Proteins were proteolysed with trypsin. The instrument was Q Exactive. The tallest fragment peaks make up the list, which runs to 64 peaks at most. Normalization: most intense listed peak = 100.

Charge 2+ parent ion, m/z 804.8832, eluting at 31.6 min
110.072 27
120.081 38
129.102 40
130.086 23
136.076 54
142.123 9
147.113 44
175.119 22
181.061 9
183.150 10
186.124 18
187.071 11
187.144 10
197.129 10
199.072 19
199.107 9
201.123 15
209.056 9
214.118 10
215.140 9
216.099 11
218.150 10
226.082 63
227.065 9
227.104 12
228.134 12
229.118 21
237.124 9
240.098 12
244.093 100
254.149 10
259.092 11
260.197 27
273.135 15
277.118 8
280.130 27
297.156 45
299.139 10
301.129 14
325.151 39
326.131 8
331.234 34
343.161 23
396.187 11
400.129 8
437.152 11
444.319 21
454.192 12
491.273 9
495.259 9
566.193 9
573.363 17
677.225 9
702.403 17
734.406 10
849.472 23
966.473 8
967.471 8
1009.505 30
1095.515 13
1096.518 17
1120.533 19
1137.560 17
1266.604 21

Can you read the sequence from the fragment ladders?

At charge 2+, a precursor m/z of 804.8832 gives a neutral mass of 1607.752 Da.

y series, reading in from the C-terminus, initial value water plus a proton (19.018):
y1 147.113: +128.095 = K
y2 260.197: +113.084 = L/I
y3 331.234: +71.037 = A
y4 444.319: +113.085 = L/I
y5 573.363: +129.044 = E
y6 702.403: +129.040 = E
y7 849.472: +147.069 = F
y8 1009.505: +160.033 = C(+57.02)
y9 1137.560: +128.055 = Q
y10 1266.604: +129.044 = E
Last y ion to MH+: 342.16 = an open gap

The b ladder begins at 1.007 (a proton) and is read from the N-terminus:
b2 244.093: +243.086 = a mass that would fit D + Q, or E + N, or G + W
b3 343.161: +99.068 = V

These singly charged ions give only part of the sequence: (243.086 Da)VEQC[Carbamidomethyl]FEELALK. I and L are not distinguished.

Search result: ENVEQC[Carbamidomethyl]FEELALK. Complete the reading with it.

243.086 Da is EN, whose residues add up to 243.086.
Its calculated mass is 1607.750 Da, and the precursor gives 1607.752.

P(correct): 0.99
What each peak is: 120.081 (Imm-F), 129.102 (y1-H2O), 130.086 (y1-NH3), 147.113 (y1), 186.124 (int NV-CO), 201.123 (int VE-CO), 214.118 (int NV), 216.099 (a2), 226.082 (b2-H2O), 227.065 (b2-NH3), 229.118 (int VE), 244.093 (b2), 259.092 (int EE), 260.197 (y2), 277.118 (int FE), 325.151 (b3-H2O), 326.131 (b3-NH3), 331.234 (y3), 343.161 (b3), 437.152 (int C[Carbamidomethyl]FE), 444.319 (y4), 454.192 (b4-H2O), 566.193 (int C[Carbamidomethyl]FEE), 573.363 (y5), 702.403 (y6), 849.472 (y7), 1009.505 (y8), 1120.533 (y9-NH3), 1137.560 (y9), 1266.604 (y10)